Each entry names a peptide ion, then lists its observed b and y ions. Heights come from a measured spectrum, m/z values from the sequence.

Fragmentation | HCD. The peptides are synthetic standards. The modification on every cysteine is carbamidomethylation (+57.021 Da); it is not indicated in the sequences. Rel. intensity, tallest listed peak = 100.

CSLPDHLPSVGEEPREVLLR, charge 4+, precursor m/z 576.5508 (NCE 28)
    175.119 / 4 y1+
    248.070 / 6 b2+
    355.650 / 23 b6++
    361.154 / 5 b3+
    412.192 / 8 b7++
    441.780 / 13 y7++
    494.275 / 19 y13+++
    506.301 / 1 y8++
    573.234 / 3 b5+
    599.333 / 11 y10++
    648.350 / 20 y17+++
    648.867 / 5 y11++
    686.044 / 8 y18+++
    692.383 / 12 y12++
    710.293 / 12 b6+
    715.055 / 3 y19+++
    740.910 / 100 y13++
    797.452 / 4 y14++
    823.377 / 4 b7+

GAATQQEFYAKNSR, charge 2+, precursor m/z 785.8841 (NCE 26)
    129.066 / 2 b2+
    175.119 / 7 y1+
    200.103 / 16 b3+
    262.151 / 15 y2+
    301.151 / 28 b4+
    376.194 / 36 y3+
    429.209 / 17 b5+
    504.289 / 25 y4+
    557.268 / 12 b6+
    571.783 / 8 y9++
    575.326 / 43 y5+
    635.812 / 25 y10++
    686.336 / 100 y11++
    721.855 / 70 y12++
    738.389 / 50 y6+
    757.373 / 8 y13++
    833.379 / 9 b8+
    885.458 / 71 y7+
    1014.500 / 67 y8+
    1067.479 / 10 b10+
    1142.559 / 71 y9+
    1195.574 / 5 b11+
    1270.617 / 29 y10+
    1309.617 / 3 b12+
    1371.665 / 3 y11+

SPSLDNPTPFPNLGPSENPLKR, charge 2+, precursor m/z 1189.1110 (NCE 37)
    175.119 / 48 y1+
    185.092 / 32 b2+
    272.124 / 20 b3+
    500.235 / 25 b5+
    513.351 / 28 y4+
    614.278 / 21 b6+
    627.394 / 25 y5+
    661.365 / 38 y12++
    756.436 / 8 y6+
    783.425 / 11 y14++
    940.521 / 24 y8+
    997.543 / 66 y9+
    1053.553 / 9 y19++
    1110.627 / 11 y10+
    1224.670 / 7 y11+
    1321.722 / 100 y12+
    1468.791 / 12 y13+
    1565.844 / 86 y14+

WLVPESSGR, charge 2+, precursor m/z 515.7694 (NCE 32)
    175.119 / 2 y1+
    232.140 / 1 y2+
    268.127 / 1 y5++
    300.171 / 51 b2+
    316.654 / 14 y6++
    319.172 / 1 y3+
    366.188 / 4 y7++
    399.239 / 5 b3+
    406.204 / 9 y4+
    535.247 / 4 y5+
    632.300 / 100 y6+
    731.368 / 33 y7+
    844.452 / 8 y8+

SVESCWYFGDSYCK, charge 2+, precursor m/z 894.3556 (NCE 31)
    147.113 / 12 y1+
    187.108 / 75 b2+
    307.143 / 72 y2+
    316.150 / 35 b3+
    403.182 / 12 b4+
    470.207 / 26 y3+
    557.239 / 60 y4+
    563.213 / 3 b5+
    672.266 / 17 y5+
    693.268 / 3 y10++
    729.287 / 87 y6+
    749.292 / 3 b6+
    876.356 / 100 y7+
    912.356 / 3 b7+
    1039.419 / 89 y8+
    1225.498 / 45 y9+
    1385.529 / 14 y10+
    1472.561 / 23 y11+
    1601.604 / 7 y12+

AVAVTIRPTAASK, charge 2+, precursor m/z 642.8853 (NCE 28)
    147.113 / 23 y1+
    171.113 / 49 b2+
    234.145 / 36 y2+
    242.150 / 66 b3+
    305.182 / 11 y3+
    341.218 / 14 b4+
    376.219 / 5 y4+
    442.266 / 8 b5+
    455.279 / 1 b9++
    472.780 / 11 y9++
    477.267 / 1 y5+
    490.798 / 2 b10++
    522.314 / 27 y10++
    526.317 / 2 b11++
    555.350 / 1 b6+
    557.833 / 100 y11++
    569.833 / 1 b12++
    574.320 / 16 y6+
    607.367 / 22 y12++
    711.451 / 16 b7+
    730.421 / 13 y7+
    843.505 / 16 y8+
    944.552 / 56 y9+
    980.589 / 7 b10+
    1043.621 / 20 y10+
    1051.626 / 25 b11+
    1114.658 / 40 y11+
    1138.658 / 16 b12+

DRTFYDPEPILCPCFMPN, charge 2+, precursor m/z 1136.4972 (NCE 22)
    230.114 / 100 y2+
    361.154 / 19 y3+
    683.315 / 10 b5+
    765.306 / 37 y6+
    798.342 / 23 b6+
    925.336 / 27 y7+
    956.424 / 25 b15++
    1021.944 / 56 b16++
    1024.437 / 19 b8+
    1038.421 / 7 y8+
    1234.574 / 9 b10+
    1248.557 / 8 y10+
    1347.658 / 12 b11+
    1474.653 / 5 y12+
    1507.689 / 9 b12+

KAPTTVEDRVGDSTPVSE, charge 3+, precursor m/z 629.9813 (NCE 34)
    148.060 / 56 y1+
    200.139 / 8 b2+
    235.092 / 100 y2+
    297.192 / 1 b3+
    334.161 / 1 y3+
    431.214 / 13 y4+
    499.287 / 1 b5+
    499.767 / 2 b9++
    549.301 / 1 b10++
    635.325 / 6 b12++
    678.841 / 8 b13++
    729.365 / 38 b14++
    777.892 / 7 b15++
    827.426 / 17 b16++
    870.942 / 3 b17++
    1161.538 / 1 y11+

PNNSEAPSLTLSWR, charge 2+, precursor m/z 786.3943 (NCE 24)
    175.119 / 3 y1+
    212.103 / 19 b2+
    326.146 / 15 b3+
    361.198 / 3 y2+
    413.178 / 11 b4+
    448.230 / 8 y3+
    480.269 / 1 y8++
    542.221 / 21 b5+
    561.314 / 5 y4+
    613.258 / 30 b6+
    662.362 / 10 y5+
    710.310 / 1 b7+
    737.868 / 3 y13++
    775.446 / 3 y6+
    797.342 / 1 b8+
    862.478 / 4 y7+
    910.427 / 3 b9+
    959.531 / 100 y8+
    1011.474 / 1 b10+
    1030.568 / 42 y9+
    1124.558 / 2 b11+
    1159.611 / 14 y10+
    1211.590 / 1 b12+
    1246.643 / 12 y11+
    1360.686 / 14 y12+
    1397.670 / 1 b13+
    1474.729 / 2 y13+

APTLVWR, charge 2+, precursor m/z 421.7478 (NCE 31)
    169.097 / 20 b2+
    175.119 / 8 y1+
    270.145 / 7 b3+
    287.179 / 2 y4++
    361.198 / 18 y2+
    383.229 / 2 b4+
    386.229 / 82 y6++
    460.267 / 46 y3+
    573.351 / 58 y4+
    674.398 / 100 y5+
    771.451 / 16 y6+